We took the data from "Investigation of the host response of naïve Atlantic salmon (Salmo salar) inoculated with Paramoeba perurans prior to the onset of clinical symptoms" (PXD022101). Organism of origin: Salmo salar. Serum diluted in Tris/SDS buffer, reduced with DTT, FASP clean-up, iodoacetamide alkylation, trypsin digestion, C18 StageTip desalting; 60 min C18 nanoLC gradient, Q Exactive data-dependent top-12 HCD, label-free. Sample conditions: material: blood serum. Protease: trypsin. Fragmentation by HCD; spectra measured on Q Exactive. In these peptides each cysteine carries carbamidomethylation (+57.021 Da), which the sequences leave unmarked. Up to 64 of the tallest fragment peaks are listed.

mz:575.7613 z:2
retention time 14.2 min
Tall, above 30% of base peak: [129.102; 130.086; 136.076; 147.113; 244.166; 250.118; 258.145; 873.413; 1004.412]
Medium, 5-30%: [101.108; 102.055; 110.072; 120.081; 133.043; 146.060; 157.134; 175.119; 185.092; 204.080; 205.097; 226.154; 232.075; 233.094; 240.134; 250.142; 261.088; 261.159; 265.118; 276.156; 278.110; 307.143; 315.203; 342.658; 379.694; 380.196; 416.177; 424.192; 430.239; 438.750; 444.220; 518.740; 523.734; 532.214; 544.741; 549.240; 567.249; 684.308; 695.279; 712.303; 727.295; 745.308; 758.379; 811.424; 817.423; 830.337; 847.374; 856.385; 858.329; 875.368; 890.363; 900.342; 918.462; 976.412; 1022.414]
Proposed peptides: {"NYDRYYEK": "secure, 99%"}
Modified residues: none
Calculated mass: 1149.5091 Da
Share of listed intensity explained: 66%
Backbone bonds with an ion: 7 of 7
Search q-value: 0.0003
Marked peaks: 147.113 is y1; 276.156 is y2; 758.379 is y5; 379.694 is y5(2+); 873.413 is y6; 518.740 is y7(2+); 278.110 is b2; 549.240 is b4; 712.303 is b5; 875.368 is b6; 1004.412 is b7; 129.102 is y1-18; 130.086 is y1-17; 258.145 is y2-18; 856.385 is y6-17; 261.088 is b2-17; 532.214 is b4-17; 695.279 is b5-17; 250.118 is a2; 684.308 is a5; 847.374 is a6; 976.412 is a7; 567.249 is parent-17(2+); 101.108 is immonium K; 102.055 is immonium E; 136.076 is immonium Y